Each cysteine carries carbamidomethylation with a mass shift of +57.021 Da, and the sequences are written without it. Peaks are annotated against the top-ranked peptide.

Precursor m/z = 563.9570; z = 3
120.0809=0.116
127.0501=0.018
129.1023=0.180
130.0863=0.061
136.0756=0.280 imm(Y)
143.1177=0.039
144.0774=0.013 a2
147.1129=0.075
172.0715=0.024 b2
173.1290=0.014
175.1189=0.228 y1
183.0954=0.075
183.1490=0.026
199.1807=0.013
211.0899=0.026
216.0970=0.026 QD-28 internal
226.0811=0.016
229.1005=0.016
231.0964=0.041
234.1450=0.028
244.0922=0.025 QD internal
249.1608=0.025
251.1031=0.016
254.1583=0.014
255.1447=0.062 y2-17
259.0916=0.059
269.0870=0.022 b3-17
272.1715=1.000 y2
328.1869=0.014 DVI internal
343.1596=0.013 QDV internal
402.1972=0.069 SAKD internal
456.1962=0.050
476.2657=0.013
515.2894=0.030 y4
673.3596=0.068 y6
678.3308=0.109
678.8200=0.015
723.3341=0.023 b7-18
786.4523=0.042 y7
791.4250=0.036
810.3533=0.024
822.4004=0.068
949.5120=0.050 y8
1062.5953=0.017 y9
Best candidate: NGNQDVIYLSAKDPR
Chance of being right: 99%
Mods: none | Matched intensity: 63% | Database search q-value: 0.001

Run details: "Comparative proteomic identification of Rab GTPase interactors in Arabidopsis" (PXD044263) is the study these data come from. Sample species: Arabidopsis thaliana. Conditions of this sample: strain: Col-0; material: roots; treatment: naphthyl acetic acid; dose: 5 µM; time: 3 days after treatment (17 days growth); medium: 0.3x Murashige and Skoog, 1% sucrose, liquid; extract: anti-GFP co-immunoprecipitation of crosslinked microsomes. Protease: trypsin. The measurements were made on Q Exactive.